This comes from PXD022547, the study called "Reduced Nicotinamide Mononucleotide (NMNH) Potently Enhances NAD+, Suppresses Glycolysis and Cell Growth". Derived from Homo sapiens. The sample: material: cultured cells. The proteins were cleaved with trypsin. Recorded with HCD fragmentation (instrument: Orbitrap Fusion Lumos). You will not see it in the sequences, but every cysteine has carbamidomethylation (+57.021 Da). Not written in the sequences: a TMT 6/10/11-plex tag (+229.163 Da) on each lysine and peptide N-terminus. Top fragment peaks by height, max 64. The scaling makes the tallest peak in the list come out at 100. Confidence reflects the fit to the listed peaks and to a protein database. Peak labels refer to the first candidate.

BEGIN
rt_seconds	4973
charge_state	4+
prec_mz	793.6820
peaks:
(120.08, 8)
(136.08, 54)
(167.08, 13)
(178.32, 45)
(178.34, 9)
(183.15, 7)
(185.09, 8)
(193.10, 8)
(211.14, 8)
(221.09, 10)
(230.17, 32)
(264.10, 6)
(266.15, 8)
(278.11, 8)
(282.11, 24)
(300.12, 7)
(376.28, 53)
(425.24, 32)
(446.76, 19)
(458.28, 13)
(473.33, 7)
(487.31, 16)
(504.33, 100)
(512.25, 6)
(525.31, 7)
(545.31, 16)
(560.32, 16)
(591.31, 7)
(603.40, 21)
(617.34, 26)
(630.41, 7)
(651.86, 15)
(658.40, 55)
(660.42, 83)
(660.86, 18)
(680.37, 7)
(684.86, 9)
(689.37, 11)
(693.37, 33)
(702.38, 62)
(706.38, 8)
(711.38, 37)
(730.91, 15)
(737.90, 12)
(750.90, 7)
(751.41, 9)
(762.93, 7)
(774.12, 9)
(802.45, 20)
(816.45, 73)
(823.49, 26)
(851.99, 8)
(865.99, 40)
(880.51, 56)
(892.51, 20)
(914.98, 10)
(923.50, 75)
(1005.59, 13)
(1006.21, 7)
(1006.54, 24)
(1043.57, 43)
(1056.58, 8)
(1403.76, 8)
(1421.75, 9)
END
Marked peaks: 376.28 (y1 +K); 504.33 (y2 +Q); 603.40 (y3 +V); 660.42 (y4 +G); 823.49 (y5 +Y); 880.51 (y6 +G); 1043.57 (y7 +Y); 458.28 (b2 +ID); 545.31 (b3 +S); 658.40 (b4 +I); 892.51 (b6 +PH); 446.76 (b6^2); 1005.59 (b7 +L); 560.32 (b8^2 +N); 617.34 (b9^2 +N); 660.86 (b10^2 +S); 1421.75 (b11 +T); 711.38 (b11^2); 816.45 (b13^2 +PL); 865.99 (b14^2 +V); 923.50 (b15^2 +D); 487.31 (y2-NH3); 651.86 (b10-H2O^2); 1403.76 (b11-H2O); 702.38 (b11-H2O^2); 750.90 (b12-H2O^2); 914.98 (b15-NH3^2); 1006.54 (b17-H2O^2); 167.08 (int PS-H2O); 183.15 (int IP-CO); 185.09 (int PS); 193.10 (int YG-CO); 211.14 (int IP); 221.09 (int YG); 278.11 (int GYG); 282.11 (int DPS-H2O); 300.12 (int DPS); 425.24 (int PLVD); 136.08 (imm. Y); 230.17 (tag ion)
Best hit: IDSIPHLNNSTPLVDPSVYGYGVQK
Match probability: 99%
Calculated mass: 3170.7018 Da | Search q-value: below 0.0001 | Protein: Far upstream element-binding protein 3 (FUBP3, Q96I24) | Measured neutral mass: 3170.699 Da | Order taken from the database: I1-D2, P5-H6, P12-L13, P16-V18